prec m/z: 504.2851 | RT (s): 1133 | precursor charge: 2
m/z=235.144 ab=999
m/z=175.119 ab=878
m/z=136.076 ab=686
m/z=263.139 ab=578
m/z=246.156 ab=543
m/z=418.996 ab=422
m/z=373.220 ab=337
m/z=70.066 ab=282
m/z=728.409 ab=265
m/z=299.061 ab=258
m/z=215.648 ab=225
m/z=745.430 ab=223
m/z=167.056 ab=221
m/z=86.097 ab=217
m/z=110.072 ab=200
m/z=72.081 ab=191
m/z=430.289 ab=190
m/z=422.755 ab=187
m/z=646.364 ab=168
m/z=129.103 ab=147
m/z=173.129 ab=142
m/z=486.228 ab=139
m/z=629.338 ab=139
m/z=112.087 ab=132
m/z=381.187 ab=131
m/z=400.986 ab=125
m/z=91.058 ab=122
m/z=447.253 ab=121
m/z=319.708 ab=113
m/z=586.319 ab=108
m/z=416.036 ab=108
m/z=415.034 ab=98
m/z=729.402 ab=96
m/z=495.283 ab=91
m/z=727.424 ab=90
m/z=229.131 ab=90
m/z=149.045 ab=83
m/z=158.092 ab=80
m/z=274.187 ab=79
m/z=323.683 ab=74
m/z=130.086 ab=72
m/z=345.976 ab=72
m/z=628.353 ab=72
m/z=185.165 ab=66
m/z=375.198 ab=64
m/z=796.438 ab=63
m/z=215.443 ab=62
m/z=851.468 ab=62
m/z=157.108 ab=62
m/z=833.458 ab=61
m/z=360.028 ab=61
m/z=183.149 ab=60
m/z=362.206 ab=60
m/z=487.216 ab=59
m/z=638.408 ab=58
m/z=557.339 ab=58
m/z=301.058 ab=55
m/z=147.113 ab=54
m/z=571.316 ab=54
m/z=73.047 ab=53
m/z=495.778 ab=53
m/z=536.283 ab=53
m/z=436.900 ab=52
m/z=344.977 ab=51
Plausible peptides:
- YVVTDVRR: very high, 99%
PTMs: none; Chemical formula: C44H74N14O13; Calculated mass: 1006.5560 Da; Precursor error: -0.3 ppm; Intensity explained: 52%; Backbone bonds with an ion: 5 of 7; Source protein: 1-(5-phosphoribosyl)-5-[(5-phosphoribosylamino)methylideneamino] imidazole-4-carboxamide isomerase (hisA, Q0RFX1); Protein positions: 165-172; Residues the ladder does not order: T4-D5, V6-R7
Marked peaks:
m/z 175.119: y1
m/z 430.289: y3
m/z 646.364: y5
m/z 323.683: y5 2+
m/z 745.430: y6
m/z 373.220: y6 2+
m/z 422.755: y7 2+
m/z 263.139: b2
m/z 362.206: b3
m/z 833.458: b7
m/z 157.108: y1-H2O
m/z 158.092: y1-NH3
m/z 628.353: y5-H2O
m/z 629.338: y5-NH3
m/z 727.424: y6-H2O
m/z 728.409: y6-NH3
m/z 235.144: a2
m/z 495.283: precursor-H2O 2+
m/z 495.778: precursor-NH3 2+
m/z 72.081: V immonium
m/z 112.087: R-NH3 immonium
m/z 136.076: Y immonium

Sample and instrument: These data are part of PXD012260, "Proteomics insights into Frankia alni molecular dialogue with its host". Biological source: Frankia alni ACN14a. Experimental condition: strain: ACN14a. Proteins were proteolysed with trypsin. For these measurements the instrument was Q Exactive.